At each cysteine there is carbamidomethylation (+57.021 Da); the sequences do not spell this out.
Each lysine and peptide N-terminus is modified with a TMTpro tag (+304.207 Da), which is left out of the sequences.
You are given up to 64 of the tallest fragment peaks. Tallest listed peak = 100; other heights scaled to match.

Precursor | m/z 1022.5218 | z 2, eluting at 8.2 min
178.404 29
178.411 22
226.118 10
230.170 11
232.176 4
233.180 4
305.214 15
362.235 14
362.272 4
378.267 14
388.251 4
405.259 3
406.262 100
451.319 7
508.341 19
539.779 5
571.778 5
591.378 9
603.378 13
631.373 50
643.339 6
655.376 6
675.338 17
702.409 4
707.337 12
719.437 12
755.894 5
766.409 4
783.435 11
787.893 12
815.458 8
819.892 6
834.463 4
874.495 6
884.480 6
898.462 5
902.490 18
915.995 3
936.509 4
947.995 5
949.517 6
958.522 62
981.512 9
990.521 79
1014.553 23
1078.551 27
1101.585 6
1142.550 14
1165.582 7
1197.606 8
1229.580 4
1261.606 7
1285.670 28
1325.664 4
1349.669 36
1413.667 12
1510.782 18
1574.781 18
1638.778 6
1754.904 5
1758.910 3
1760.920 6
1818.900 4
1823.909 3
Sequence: TPQPSSPM[Oxidation]DQM[Oxidation]GK
Confidence in the match: high
Modified residues: oxidation on M8 and oxidation on M11 | Formula: C73[13C]14H144N18[15N]4O29S2 | Theoretical neutral mass: 2043.0262 Da | Mass error: +1.4 ppm | Share of listed intensity explained: 66% | Backbone bonds with an ion: 9 of 12 | Organism: Homo sapiens | Observed mass: 2043.029 Da | Order taken from the database: P2-Q3, P4-S5, P7-M8
Peak identities: intact tag (305.214), a1 (378.267), b1 (406.262), y1 (451.319), y2 (508.341), y7-64(2+) (539.779), y7(2+) (571.778), y3-64 (591.378), a3 (603.378), b3 (631.373), y3 (655.376), y10-64(2+) (675.338), y10(2+) (707.337), y4-64 (719.437), y4-17 (766.409), y4 (783.435), y12-64(2+) (787.893), b5 (815.458), y12(2+) (819.892), y5-64 (834.463), a6 (874.495), b6-18 (884.480), y5 (898.462), b6 (902.490), precursor-64(2+) (990.521), y7-64 (1078.551), y7 (1142.550), y8-64 (1165.582), b9-64 (1197.606), y8 (1229.580), b9 (1261.606), b10-64 (1325.664), y10-64 (1349.669), y10 (1413.667), y12-64 (1574.781), y12 (1638.778)

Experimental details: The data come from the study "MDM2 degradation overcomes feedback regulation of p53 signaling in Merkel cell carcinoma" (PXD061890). Organism of origin: Homo sapiens. The proteins had been digested by trypsin. Spectra were acquired by HCD fragmentation; the instrument was Orbitrap Fusion Lumos.